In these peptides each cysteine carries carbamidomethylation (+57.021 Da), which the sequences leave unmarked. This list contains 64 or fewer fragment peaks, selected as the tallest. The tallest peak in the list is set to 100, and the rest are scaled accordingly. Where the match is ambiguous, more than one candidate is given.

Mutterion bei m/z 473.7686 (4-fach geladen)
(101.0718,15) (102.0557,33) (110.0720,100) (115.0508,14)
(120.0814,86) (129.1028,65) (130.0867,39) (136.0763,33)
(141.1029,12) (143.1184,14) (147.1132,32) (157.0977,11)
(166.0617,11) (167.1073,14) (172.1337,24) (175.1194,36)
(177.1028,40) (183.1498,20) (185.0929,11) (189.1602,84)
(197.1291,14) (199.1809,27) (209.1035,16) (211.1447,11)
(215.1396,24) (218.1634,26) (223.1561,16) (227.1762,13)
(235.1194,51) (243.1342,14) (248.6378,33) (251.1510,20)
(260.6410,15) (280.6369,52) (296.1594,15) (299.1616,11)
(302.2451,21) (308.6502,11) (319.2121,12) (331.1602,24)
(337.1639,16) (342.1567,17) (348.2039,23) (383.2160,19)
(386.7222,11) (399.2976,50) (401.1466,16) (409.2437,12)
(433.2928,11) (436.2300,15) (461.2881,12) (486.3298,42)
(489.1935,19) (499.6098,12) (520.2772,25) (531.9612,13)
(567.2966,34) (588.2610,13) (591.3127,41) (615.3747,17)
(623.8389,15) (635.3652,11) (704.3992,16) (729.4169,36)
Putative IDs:
  GKLPHIIGGSDLIAHHAR	fairly high, 90%
Modified residues: none; Formula: C84H138N28O22; Monoisotopic mass: 1891.0540 Da; Precursor error: -4.6 ppm; Species: Homo sapiens; Neutral mass: 1891.045 Da; Residues the ladder does not order: G1-L3, H5-I6, G8-D11, H16-A17
Explained peaks:
  110.0720 imm. H
  591.3127 y5+
  175.1194 y1+
  567.2966 y11++
  520.2772 y4+
  348.2039 internal LPH
  383.2160 y3+
  704.3992 y6+
  260.6410 y4++
  296.1594 y5++
  623.8389 y12++
  531.9612 y15+++
  461.2881 internal LPHI
  141.1029 b3-H2O++
  409.2437 y7++
  499.6098 y14+++

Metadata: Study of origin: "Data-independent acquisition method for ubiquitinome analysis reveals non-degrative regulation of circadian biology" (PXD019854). This sample is of Homo sapiens origin. The protease here was trypsin. Fragmentation was carried out by HCD, with Q Exactive as the instrument.